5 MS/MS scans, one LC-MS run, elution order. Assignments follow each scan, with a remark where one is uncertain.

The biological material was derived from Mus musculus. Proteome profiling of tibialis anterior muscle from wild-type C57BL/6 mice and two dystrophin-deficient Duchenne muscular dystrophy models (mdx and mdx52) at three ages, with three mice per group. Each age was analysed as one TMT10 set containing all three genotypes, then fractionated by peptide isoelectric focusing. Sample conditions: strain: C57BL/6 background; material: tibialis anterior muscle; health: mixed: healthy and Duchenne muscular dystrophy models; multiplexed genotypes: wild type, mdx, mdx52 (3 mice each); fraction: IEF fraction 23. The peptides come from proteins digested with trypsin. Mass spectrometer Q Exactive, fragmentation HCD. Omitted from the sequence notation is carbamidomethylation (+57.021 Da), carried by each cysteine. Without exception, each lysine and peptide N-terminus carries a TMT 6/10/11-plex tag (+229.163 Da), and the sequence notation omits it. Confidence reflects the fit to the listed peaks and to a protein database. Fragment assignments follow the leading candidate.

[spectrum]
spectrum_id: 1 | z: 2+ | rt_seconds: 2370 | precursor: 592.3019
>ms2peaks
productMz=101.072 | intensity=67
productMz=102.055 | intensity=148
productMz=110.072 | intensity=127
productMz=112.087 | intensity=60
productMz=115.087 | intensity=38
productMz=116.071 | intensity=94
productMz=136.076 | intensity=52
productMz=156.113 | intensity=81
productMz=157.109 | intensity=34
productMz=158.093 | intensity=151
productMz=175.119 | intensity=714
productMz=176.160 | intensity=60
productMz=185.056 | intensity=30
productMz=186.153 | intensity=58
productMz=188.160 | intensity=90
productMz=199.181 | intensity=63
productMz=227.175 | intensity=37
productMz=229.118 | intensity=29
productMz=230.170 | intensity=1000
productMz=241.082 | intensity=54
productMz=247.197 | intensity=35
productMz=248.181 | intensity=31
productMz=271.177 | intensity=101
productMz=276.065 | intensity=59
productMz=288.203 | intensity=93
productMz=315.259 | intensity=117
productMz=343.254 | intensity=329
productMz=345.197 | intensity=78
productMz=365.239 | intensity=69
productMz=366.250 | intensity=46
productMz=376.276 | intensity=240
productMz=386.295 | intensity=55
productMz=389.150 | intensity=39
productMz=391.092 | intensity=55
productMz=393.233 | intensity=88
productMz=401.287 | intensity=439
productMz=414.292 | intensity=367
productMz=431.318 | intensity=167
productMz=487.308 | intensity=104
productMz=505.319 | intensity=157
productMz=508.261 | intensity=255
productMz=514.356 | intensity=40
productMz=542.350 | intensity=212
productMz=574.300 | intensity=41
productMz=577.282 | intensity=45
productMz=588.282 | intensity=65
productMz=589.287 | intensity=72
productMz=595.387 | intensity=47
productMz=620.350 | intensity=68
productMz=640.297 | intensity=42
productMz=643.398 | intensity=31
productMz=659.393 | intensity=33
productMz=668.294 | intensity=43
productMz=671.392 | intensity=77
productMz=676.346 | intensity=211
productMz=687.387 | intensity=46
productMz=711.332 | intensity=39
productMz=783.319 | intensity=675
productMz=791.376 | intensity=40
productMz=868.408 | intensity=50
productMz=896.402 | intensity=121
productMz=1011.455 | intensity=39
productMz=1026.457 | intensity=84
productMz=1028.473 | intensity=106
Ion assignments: 175.119: y(1) +R | 288.203: y(2) +L | 401.287: y(3) +I | 668.294: b(3) +E[Cation:Ca]RD | 783.319: b(4) +D | 896.402: b(5) +I | 157.109: y(1)-H2O | 158.093: y(1)-NH3 | 271.177: y(2)-NH3 | 640.297: a(3) | 868.408: a(5) | 112.087: imm(R-NH3) | 230.170: tag ion
Leading candidate: ERDDILR with a calcium ion in place of two protons (+37.947 Da) (unlocalised) [0.90]

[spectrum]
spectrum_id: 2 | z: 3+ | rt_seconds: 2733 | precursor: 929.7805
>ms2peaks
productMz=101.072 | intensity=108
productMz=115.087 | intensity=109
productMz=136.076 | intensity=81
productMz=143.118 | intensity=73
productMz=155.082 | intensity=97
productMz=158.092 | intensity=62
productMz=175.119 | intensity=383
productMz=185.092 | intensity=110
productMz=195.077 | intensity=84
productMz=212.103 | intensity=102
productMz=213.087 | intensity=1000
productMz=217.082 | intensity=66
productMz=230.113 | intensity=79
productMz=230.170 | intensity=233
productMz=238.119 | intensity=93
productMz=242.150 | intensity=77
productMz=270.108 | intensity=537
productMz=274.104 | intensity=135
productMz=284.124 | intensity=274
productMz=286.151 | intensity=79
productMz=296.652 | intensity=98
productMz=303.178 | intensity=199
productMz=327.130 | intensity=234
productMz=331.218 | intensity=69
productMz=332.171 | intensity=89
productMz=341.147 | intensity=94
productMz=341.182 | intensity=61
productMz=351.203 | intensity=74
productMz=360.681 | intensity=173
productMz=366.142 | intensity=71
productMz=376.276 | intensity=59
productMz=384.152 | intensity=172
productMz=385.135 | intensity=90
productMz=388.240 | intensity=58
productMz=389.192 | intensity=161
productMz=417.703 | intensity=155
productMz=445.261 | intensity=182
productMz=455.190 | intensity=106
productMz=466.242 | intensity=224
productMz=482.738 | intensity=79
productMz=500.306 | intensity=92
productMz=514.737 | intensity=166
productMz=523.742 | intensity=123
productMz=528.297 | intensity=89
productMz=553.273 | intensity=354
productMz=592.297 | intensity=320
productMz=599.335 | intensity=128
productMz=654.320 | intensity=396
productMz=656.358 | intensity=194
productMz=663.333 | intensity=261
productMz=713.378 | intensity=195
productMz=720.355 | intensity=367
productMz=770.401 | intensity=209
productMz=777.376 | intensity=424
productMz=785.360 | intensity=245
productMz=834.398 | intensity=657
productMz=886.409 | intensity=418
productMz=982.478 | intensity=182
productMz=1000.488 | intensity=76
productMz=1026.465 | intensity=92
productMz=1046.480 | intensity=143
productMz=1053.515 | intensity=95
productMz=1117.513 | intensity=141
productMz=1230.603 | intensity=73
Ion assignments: 175.119: y(1) +R | 303.178: y(2) +Q | 466.242: y(3) +Y | 553.273: y(4) +S | 654.320: y(5) +T | 785.360: y(6) +M | 886.409: y(7) +T | 331.218: b(1) +T | 388.240: b(2) +G | 445.261: b(3) +G | 592.297: b(4) +M[Oxidation] | 663.333: b(5) +A | 720.355: b(6) +G | 777.376: b(7) +G | 834.398: b(8) +G | 1046.480: b(10) +PD | 1117.513: b(11) +A | 1230.603: b(12) +L | 158.092: y(1)-NH3 | 286.151: y(2)-NH3 | 528.297: b(4)-CH4SO | 599.335: b(5)-CH4SO | 656.358: b(6)-CH4SO | 713.378: b(7)-CH4SO | 770.401: b(8)-CH4SO | 982.478: b(10)-CH4SO | 1053.515: b(11)-CH4SO | 155.082: internal-GP | 185.092: internal-PD-CO | 212.103: internal-GGP | 213.087: internal-PD | 217.082: internal-TD | 270.108: internal-GPD | 274.104: internal-TDG | 284.124: internal-PDA | 327.130: internal-GGPD | 341.147: internal-GPDA | 101.072: imm(Q) | 136.076: imm(Y) | 230.170: tag ion
Leading candidate: TGGM[Oxidation]AGGGPDALQ[Deamidated]TDGLRTMTSYQR [0.80]; alternatively TGGM[Oxidation]AGGGPDALQTDGLRTMTSYQR at M+1 [0.10]

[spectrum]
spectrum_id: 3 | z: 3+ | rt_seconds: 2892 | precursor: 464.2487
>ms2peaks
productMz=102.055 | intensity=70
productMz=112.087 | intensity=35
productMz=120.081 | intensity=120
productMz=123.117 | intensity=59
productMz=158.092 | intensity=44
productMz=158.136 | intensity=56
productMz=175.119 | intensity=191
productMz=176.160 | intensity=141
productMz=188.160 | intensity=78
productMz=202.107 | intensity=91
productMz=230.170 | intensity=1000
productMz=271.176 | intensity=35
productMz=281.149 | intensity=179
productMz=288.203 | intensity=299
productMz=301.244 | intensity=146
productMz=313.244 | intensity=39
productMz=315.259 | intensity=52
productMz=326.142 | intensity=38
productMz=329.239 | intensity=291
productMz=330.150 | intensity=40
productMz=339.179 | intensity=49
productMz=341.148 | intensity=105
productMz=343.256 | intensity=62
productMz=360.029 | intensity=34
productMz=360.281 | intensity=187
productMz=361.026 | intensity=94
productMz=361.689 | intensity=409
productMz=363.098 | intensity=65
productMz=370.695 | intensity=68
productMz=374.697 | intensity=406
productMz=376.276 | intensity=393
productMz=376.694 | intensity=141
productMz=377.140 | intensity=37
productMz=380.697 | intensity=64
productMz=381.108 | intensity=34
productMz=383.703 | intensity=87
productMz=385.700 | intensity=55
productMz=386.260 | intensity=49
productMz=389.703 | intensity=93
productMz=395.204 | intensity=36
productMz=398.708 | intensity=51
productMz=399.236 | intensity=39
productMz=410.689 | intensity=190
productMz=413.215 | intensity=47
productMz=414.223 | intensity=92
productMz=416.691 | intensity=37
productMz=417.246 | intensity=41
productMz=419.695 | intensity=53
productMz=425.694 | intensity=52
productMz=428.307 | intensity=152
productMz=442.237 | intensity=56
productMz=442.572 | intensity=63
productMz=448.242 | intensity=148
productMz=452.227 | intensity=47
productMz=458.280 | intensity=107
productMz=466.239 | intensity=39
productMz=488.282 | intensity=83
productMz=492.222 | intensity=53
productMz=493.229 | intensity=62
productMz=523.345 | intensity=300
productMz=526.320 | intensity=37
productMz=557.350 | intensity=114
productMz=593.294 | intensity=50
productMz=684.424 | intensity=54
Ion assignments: 376.276: y(1) +K | 523.345: y(2) +F | 395.204: y(4)^2 +LD[Cation:Ca] | 343.256: b(1) +I | 458.280: b(2) +D | 330.150: y(3)-NH3^2 | 315.259: a(1) | 120.081: imm(F) | 230.170: tag ion
Leading candidate: IDGSLDFK with a calcium ion in place of two protons (+37.947 Da); the site is not settled [0.40]

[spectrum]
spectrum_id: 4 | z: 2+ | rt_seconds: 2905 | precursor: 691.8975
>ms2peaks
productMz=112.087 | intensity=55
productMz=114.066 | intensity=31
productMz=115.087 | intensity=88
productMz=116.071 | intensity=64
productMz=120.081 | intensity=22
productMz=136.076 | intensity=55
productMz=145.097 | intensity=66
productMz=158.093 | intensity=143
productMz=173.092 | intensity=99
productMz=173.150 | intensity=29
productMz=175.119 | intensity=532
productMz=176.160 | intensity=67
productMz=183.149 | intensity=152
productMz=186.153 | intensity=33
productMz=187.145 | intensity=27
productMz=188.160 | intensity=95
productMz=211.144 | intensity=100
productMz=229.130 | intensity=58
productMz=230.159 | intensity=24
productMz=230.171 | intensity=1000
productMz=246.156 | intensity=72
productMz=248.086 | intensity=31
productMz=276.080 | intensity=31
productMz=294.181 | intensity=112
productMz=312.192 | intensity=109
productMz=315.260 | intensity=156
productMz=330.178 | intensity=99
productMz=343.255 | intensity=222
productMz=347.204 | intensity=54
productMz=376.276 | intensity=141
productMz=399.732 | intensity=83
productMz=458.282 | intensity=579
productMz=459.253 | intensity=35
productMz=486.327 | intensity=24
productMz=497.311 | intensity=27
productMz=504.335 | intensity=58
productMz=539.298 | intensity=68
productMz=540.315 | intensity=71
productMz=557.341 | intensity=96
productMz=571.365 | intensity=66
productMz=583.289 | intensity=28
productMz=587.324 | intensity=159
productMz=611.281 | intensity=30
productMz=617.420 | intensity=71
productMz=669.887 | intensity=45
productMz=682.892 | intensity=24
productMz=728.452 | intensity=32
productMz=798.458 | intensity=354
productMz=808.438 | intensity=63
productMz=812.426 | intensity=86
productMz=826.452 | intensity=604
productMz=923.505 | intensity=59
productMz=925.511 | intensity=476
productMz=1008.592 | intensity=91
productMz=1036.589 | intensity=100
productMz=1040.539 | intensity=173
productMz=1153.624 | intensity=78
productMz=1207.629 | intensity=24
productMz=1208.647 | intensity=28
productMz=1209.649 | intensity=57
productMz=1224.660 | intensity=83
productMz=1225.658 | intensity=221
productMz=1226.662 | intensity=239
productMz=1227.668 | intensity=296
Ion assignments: 175.119: y(1) +R | 246.156: y(2) +A | 347.204: y(3) +T | 557.341: y(5) +PI | 812.426: y(8) +D[Dehydrated]SA | 925.511: y(9) +I | 1040.539: y(10) +D | 343.255: b(1) +L | 458.282: b(2) +D | 571.365: b(3) +I | 826.452: b(6) +D[Dehydrated]SA | 923.505: b(7) +P | 1036.589: b(8) +I | 158.093: y(1)-NH3 | 229.130: y(2)-NH3 | 330.178: y(3)-NH3 | 540.315: y(5)-NH3 | 808.438: b(6)-H2O | 315.260: a(1) | 798.458: a(6) | 1008.592: a(8) | 682.892: precursor-H2O^2 | 145.097: internal-TA-CO | 173.092: internal-TA | 183.149: internal-PI-CO | 211.144: internal-PI | 294.181: internal-PIT-H2O | 312.192: internal-PIT | 112.087: imm(R-NH3) | 230.171: tag ion
Leading candidate: LDID[Dehydrated]SAPITAR [0.65]; alternatively LDIDS[Dehydrated]APITAR [0.25]

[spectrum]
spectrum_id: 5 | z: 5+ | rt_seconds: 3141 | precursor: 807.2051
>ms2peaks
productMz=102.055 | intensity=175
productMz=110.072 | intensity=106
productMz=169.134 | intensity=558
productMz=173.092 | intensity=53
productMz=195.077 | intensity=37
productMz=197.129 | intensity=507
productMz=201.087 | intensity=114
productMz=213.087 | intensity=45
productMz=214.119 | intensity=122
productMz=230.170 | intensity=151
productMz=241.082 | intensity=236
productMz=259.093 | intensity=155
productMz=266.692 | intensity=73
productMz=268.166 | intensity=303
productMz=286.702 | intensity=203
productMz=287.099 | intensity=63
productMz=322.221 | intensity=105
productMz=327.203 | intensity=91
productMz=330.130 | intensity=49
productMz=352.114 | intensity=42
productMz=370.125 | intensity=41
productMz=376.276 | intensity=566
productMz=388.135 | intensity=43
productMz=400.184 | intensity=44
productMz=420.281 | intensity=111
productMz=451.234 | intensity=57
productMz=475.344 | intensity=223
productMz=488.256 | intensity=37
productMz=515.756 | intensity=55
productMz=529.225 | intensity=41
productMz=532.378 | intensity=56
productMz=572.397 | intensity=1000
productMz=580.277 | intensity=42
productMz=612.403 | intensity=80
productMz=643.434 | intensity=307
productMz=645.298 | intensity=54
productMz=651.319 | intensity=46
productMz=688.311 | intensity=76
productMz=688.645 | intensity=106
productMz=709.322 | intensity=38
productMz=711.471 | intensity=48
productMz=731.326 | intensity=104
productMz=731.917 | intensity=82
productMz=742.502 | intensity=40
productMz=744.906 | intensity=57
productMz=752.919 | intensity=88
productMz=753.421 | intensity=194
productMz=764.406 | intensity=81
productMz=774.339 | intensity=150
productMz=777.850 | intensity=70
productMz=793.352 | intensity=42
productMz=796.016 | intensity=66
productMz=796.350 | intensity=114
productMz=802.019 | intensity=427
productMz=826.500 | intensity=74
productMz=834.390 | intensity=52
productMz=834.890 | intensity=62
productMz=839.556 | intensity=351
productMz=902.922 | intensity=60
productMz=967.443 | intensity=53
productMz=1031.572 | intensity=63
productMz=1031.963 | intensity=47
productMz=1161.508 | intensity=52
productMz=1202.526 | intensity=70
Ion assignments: 376.276: y(1) +K | 475.344: y(2) +V | 572.397: y(3) +P | 286.702: y(3)^2 | 643.434: y(4) +A | 322.221: y(4)^2 | 742.502: y(5) +V | 839.556: y(6) +P | 420.281: y(6)^2 | 488.256: b(2) +EE | 651.319: b(3) +Y | 764.406: b(4) +I | 451.234: b(5)^2 +H | 515.756: b(6)^2 +E | 580.277: b(7)^2 +E | 709.322: b(9)^2 +EE | 777.850: b(10)^2 +H | 834.390: b(11)^2 +L | 902.922: b(12)^2 +H | 967.443: b(13)^2 +E | 645.298: b(13)^3 | 1031.963: b(14)^2 +E | 688.311: b(14)^3 | 731.326: b(15)^3 +E | 774.339: b(16)^3 +E | 1202.526: b(17)-H2O^2 | 169.134: internal-VP-CO | 173.092: internal-AE-CO | 197.129: internal-VP | 201.087: internal-AE | 241.082: internal-EE-H2O | 259.093: internal-EE | 268.166: internal-PVA | 330.130: internal-AEE | 370.125: internal-EEE-H2O | 388.135: internal-EEE | 102.055: imm(E) | 110.072: imm(H) | 230.170: tag ion | 688.645: b(14)^3 iso1 | 834.890: b(11)^2 iso1
Leading candidate: EEYIHEEEEHLHEEEETIAEEEVVPVAPVK at M+2 [0.99]
Monoisotopic mass: 4028.9784 Da | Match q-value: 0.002